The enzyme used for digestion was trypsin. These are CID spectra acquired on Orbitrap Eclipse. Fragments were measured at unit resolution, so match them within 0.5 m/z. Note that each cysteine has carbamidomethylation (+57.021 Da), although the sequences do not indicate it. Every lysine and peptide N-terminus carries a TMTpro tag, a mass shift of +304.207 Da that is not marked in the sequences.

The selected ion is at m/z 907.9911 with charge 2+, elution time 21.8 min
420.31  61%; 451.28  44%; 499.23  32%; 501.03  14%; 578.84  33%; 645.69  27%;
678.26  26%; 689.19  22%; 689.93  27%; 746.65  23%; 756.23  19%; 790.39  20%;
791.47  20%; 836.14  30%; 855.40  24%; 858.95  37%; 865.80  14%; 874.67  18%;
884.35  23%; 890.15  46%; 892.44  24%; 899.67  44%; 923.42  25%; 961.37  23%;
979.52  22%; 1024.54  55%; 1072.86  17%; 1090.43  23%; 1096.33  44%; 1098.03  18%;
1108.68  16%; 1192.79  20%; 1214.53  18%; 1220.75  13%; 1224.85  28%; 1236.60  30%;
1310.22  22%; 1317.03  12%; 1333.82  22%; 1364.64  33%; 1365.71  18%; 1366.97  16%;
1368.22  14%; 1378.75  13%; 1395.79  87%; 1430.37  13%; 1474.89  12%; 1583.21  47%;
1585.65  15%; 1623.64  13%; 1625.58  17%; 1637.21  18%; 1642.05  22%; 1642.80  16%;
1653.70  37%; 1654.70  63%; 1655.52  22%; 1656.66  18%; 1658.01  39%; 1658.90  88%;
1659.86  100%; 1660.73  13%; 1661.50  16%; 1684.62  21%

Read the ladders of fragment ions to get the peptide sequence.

The precursor is at m/z 907.9911, its charge is 2+, and its neutral mass is 1813.968 Da.

y series read C-terminus first; origin at water plus a proton (19.018):
y1 451.28: +432.26 = K(+304.21)
y? 923.42: +472.14 = a stretch of undetermined residues
y? 1024.54: +101.12 = T
y? 1224.85: +200.31 = possibly A + E, or L/I + S, or T + V
y? 1395.79: +170.94 = possibly G + N
Subtract the last y ion from the whole peptide (MH+): 419.18 = D with the terminal +304.21

b series, read from the N-terminus, starting from a proton (1.007):
b1 420.31: +419.30 = D with the terminal +304.21
b? 678.26: +257.95 = a gap consistent with E + E
b? 892.44: +214.18 = possibly D + V, or L/I + T
b? 979.52: +87.08 = S
b? 1108.68: +129.16 = E
b? 1236.60: +127.92 = Q
b? 1364.64: +128.04 = Q
Step from the last b ion to MH+ less water: 432.32 = K(+304.21)

From b 678.26, y 1224.85 and the neutral mass: 87.13 = S
From b 678.26, y 1024.54 and the neutral mass: 113.18 = L/I

Reading, N- to C-terminus: D<gap 170.94>SLTSEQQK (unresolved stretches are given as masses). L stands for leucine or isoleucine, which have the same mass.

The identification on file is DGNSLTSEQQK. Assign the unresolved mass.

- GN: calculated 171.064, observed 170.94
Whole peptide: calculated 1813.967 Da, measured 1813.968.

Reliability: confident, 99%
Peak assignments:
420.31	b_1
451.28	y_1
678.26	b_4
892.44	b_6
923.42	y_5
961.37	b_7-H2O
979.52	b_7
1024.54	y_6
1090.43	b_8-H2O
1108.68	b_8
1224.85	y_8
1236.60	b_9
1364.64	b_10
1365.71	b_10 M+1
1378.75	y_10-NH3
1395.79	y_10